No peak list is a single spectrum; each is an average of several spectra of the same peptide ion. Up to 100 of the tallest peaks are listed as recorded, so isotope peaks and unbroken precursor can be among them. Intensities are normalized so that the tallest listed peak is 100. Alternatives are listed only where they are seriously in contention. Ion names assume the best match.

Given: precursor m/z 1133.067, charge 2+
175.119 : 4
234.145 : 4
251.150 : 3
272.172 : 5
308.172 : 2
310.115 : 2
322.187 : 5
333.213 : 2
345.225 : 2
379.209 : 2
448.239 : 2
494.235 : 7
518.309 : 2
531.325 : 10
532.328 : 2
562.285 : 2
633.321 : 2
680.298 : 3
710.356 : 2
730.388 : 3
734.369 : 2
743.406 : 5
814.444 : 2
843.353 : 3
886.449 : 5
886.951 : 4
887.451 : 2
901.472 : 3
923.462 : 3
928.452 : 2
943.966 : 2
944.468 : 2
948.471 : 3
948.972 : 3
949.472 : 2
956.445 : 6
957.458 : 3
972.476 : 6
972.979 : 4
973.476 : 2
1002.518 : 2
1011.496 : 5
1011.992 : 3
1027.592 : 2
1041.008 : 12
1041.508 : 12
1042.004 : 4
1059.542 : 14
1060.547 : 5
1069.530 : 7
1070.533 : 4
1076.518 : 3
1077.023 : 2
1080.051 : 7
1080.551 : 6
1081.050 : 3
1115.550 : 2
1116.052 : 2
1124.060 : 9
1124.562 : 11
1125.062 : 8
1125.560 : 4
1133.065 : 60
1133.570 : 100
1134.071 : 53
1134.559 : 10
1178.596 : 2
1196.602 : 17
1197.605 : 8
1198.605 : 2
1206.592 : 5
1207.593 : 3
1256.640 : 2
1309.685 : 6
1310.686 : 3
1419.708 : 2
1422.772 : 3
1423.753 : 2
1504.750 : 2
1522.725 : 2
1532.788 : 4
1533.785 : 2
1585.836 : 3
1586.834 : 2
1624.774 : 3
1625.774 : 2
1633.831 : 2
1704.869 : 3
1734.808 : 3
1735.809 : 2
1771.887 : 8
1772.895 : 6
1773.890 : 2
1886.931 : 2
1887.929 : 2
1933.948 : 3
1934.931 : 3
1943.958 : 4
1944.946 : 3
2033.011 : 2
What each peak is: [(175.119, "y(1)"), (345.225, "y(3)"), (531.325, "y(5)"), (743.406, "y(7)"), (814.444, "y(8)"), (901.472, "y(9)"), (1002.518, "y(10)"), (1059.542, "y(11)"), (1196.602, "y(12)"), (1309.685, "y(13)"), (1422.772, "y(14)"), (1585.836, "y(15)"), (1771.887, "y(17)"), (886.449, "y(17)^2"), (1886.931, "y(18)"), (943.966, "y(18)^2"), (1943.958, "y(19)"), (972.476, "y(19)^2"), (1041.008, "y(20)^2"), (1076.518, "y(21)^2"), (322.187, "b(3)"), (379.209, "b(4)"), (494.235, "b(5)"), (680.298, "b(7)"), (843.353, "b(8)"), (956.445, "b(9)"), (1069.530, "b(10)"), (1206.592, "b(11)"), (1522.725, "b(15)"), (1734.808, "b(17)"), (1178.596, "y(12)-H2O"), (928.452, "a(9)"), (1124.060, "precursor-H2O^2"), (1133.065, "precursor^2"), (251.150, "internal-IH"), (308.172, "internal-IHG"), (310.115, "internal-HGN(deam)"), (532.328, "y(5)+i"), (886.951, "y(17)^2+i"), (887.451, "y(17)^2+2i"), (944.468, "y(18)^2+i"), (957.458, "b(9)+i"), (972.979, "y(19)^2+i"), (973.476, "y(19)^2+2i"), (1041.508, "y(20)^2+i"), (1042.004, "y(20)^2+2i"), (1060.547, "y(11)+i"), (1070.533, "b(10)+i"), (1077.023, "y(21)^2+i"), (1124.562, "precursor-H2O^2+i"), (1125.062, "precursor-H2O^2+2i"), (1125.560, "precursor-H2O^2+3i"), (1133.570, "precursor^2+i"), (1134.071, "precursor^2+2i"), (1134.559, "precursor^2+3i"), (1197.605, "y(12)+i"), (1198.605, "y(12)+2i"), (1207.593, "b(11)+i"), (1310.686, "y(13)+i"), (1423.753, "y(14)+i"), (1586.834, "y(15)+i"), (1735.809, "b(17)+i"), (1772.895, "y(17)+i"), (1773.890, "y(17)+2i"), (1887.929, "y(18)+i"), (1944.946, "y(19)+i")]
Candidates: {"LAHGN(deam)GEYLIHGTSAPDSVGLR": 0.99}
Formula: C98H153N29O33
Calculated monoisotopic mass: 2264.1186 Da
From protein: Probable L,D-transpeptidase YnhG (ynhG, P76193)
Residues: 183-204
Organism: Escherichia coli

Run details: Species sampled: Escherichia coli. Fragmentation mode: HCD.